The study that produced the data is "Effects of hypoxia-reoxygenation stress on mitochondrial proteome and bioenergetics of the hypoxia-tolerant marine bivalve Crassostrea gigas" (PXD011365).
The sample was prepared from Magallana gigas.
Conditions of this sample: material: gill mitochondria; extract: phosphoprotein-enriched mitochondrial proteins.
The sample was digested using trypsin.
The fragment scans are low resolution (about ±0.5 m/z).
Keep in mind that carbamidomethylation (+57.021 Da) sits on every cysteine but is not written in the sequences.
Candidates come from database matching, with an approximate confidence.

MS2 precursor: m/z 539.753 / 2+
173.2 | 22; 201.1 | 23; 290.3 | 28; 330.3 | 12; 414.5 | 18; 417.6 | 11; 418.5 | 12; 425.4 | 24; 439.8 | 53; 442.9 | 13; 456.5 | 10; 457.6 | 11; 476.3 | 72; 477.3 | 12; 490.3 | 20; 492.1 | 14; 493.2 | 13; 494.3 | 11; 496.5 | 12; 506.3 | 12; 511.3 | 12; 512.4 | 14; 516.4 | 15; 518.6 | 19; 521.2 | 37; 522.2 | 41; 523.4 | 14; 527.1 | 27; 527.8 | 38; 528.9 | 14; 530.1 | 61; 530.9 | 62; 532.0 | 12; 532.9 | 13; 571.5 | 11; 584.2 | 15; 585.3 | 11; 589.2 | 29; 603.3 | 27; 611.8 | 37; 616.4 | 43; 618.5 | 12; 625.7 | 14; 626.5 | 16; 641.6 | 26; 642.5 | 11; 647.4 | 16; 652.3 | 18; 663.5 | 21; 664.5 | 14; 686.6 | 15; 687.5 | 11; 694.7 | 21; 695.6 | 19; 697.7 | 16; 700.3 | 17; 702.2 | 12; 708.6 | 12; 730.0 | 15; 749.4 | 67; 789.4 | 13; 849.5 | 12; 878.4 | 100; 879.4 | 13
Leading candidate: SLECIWDR, probability 99%
Share of listed intensity explained: 39%
Assigned peaks:
290.3 y2
476.3 y3
589.2 y4
749.4 y5
878.4 y6
439.8 y6++
496.5 y7++
201.1 b2
330.3 b3
490.3 b4
603.3 b5
789.4 b6
173.2 a2
530.9 parent-H2O++
477.3 y3 M+1
879.4 y6 M+1